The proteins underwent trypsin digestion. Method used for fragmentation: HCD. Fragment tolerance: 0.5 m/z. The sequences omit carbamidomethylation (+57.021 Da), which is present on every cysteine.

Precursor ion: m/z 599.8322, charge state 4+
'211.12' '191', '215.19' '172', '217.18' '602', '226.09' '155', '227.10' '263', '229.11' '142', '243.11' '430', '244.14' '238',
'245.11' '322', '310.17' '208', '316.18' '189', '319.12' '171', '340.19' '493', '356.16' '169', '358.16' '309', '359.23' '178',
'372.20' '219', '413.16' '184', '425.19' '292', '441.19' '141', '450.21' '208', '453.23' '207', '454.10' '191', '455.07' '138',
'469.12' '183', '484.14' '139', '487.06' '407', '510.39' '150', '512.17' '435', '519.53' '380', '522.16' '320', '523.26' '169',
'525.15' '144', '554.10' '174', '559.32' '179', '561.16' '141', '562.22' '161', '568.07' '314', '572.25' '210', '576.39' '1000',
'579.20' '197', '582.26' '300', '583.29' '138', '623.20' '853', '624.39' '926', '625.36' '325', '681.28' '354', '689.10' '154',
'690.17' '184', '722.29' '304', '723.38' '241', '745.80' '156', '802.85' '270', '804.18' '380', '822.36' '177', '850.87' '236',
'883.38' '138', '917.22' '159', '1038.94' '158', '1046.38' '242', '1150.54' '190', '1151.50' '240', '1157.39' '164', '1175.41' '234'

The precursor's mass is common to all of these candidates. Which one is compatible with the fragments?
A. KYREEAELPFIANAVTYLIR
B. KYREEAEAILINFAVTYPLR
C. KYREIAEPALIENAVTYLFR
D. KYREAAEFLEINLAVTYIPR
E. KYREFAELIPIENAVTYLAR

E

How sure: 0.99
Peak labels: 624.39 -> b10^2+, 623.20 -> y5, 519.53 -> b8^2+, 681.28 -> b11^2+, 522.16 -> y4, 722.29 -> y6, 802.85 -> b13^2+, 1150.54 -> b9, 745.80 -> b12^2+, 229.11 -> y2-NH3